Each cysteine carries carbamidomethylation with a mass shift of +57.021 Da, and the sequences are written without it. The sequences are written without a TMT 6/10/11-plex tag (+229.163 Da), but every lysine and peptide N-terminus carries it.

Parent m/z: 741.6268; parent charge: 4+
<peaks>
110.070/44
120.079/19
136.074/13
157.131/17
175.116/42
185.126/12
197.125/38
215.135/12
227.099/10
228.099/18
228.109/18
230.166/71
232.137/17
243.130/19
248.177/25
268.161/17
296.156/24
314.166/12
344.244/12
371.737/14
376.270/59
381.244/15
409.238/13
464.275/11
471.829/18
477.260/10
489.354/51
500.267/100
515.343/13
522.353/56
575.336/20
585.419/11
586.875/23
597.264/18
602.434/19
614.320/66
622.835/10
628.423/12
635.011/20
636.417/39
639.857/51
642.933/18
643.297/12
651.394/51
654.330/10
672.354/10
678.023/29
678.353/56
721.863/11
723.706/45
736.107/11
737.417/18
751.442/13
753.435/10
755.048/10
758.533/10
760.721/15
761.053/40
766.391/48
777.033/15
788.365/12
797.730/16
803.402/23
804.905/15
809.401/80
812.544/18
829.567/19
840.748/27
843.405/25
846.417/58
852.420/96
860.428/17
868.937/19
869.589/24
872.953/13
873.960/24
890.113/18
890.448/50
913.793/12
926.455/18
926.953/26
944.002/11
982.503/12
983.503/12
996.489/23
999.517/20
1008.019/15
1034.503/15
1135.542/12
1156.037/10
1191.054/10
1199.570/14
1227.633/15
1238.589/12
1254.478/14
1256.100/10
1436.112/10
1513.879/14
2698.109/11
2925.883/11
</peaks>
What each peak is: 376.270 is y1, 489.354 is y2, 636.417 is y3, 751.442 is y4, 575.336 is y7²⁺, 639.857 is y8²⁺, 804.905 is y11²⁺, 868.937 is y12²⁺, 926.455 is y13²⁺, 999.517 is b7, 500.267 is b7²⁺, 1227.633 is b9, 614.320 is b9²⁺, 678.353 is b10²⁺, 721.863 is b11²⁺, 843.405 is b13²⁺, 860.428 is y12-NH3²⁺, 753.435 is b5-NH3, 982.503 is b7-NH3, 1156.037 is b18-NH3²⁺, 120.079 is imm(F), 230.166 is cleaved tag, 926.953 is y13²⁺ isotope, 983.503 is b7-NH3 isotope
Proposed peptide: RPSSLNDLDQSQDEREIDFLK 90%
Error: -20.9 ppm
Backbone bonds with an ion: 11 of 20
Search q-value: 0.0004
Taxon: Mus musculus
Order not fixed by the main ion series: R1-D7, Q12-D13, R15-I17

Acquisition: This sample is of Mus musculus origin. Recorded for this sample: run type: fraction series; material: striatum; mixed conditions: vehicle + L-dopa and sitagliptin + L-dopa; fraction: fraction 11. The protease used was trypsin. Instrument used: Orbitrap Exploris 240. Fragmentation used: HCD.